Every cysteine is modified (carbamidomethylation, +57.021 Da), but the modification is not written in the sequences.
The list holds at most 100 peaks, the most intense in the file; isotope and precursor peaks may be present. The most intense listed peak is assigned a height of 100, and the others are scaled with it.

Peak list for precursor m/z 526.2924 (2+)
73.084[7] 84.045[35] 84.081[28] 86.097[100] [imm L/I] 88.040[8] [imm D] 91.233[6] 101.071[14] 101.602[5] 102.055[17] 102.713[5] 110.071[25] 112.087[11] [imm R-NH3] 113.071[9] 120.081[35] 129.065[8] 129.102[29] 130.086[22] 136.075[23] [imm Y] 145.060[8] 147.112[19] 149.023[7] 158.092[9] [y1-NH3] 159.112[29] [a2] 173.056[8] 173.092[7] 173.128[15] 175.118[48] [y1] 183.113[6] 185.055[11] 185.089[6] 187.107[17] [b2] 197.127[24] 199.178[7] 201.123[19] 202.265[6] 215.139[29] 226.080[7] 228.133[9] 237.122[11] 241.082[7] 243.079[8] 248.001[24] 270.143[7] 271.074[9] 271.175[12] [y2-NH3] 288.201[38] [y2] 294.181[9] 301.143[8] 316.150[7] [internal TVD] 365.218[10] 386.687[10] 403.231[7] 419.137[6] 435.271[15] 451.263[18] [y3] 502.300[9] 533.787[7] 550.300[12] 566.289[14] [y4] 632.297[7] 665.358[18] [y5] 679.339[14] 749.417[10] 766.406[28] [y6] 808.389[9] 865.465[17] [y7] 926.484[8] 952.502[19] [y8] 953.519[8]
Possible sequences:
#1 VSVTVDYIR (confidence 99%)
Calculated mass: 1050.5710 Da; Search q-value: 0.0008; Protein: Staphylococcal nuclease domain-containing protein 1 (Snd1, Q66X93); Organism: Rattus norvegicus

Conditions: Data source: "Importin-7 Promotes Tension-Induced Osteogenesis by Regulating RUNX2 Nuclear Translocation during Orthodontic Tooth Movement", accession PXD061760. This one is from Rattus norvegicus. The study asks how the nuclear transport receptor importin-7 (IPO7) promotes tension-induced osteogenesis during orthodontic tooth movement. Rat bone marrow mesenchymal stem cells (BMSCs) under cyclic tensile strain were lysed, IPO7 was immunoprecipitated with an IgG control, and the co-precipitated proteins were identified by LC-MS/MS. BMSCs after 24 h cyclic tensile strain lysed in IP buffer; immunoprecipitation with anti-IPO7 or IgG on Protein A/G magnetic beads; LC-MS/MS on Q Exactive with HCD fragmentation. The peptides result from digestion with trypsin. Instrument: Q Exactive. Processing: isotope clusters collapsed and converted to charge 1; other peaks left as measured.